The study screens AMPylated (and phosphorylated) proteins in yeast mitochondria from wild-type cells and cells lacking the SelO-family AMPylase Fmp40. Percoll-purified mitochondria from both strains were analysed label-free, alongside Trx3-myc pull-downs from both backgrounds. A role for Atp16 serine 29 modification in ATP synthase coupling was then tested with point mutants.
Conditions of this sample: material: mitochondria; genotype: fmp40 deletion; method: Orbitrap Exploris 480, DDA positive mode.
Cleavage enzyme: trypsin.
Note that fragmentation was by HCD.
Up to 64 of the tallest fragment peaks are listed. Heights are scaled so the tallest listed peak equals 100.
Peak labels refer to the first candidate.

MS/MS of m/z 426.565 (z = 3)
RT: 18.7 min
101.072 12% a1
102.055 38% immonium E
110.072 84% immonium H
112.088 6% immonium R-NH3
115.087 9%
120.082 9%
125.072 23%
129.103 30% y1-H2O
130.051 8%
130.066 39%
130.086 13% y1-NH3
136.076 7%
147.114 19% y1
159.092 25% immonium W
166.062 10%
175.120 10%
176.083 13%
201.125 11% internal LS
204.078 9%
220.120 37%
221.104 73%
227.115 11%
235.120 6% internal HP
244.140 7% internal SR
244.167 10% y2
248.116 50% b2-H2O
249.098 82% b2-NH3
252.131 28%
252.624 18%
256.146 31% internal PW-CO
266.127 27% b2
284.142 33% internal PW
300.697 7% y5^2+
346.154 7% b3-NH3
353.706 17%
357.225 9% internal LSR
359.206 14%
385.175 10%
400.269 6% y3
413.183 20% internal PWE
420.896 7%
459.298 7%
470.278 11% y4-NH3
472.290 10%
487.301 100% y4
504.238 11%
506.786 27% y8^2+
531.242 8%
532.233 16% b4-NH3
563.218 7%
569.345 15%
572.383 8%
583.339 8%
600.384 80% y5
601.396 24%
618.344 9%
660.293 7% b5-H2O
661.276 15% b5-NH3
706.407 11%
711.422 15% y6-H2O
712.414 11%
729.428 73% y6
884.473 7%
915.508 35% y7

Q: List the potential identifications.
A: QHPWELSRPK
Match confidence: almost certain, 99%

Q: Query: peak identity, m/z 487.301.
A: The ion observed at m/z 487.301 is y4. It represents the last 4 residues (SRPK), charge 1+.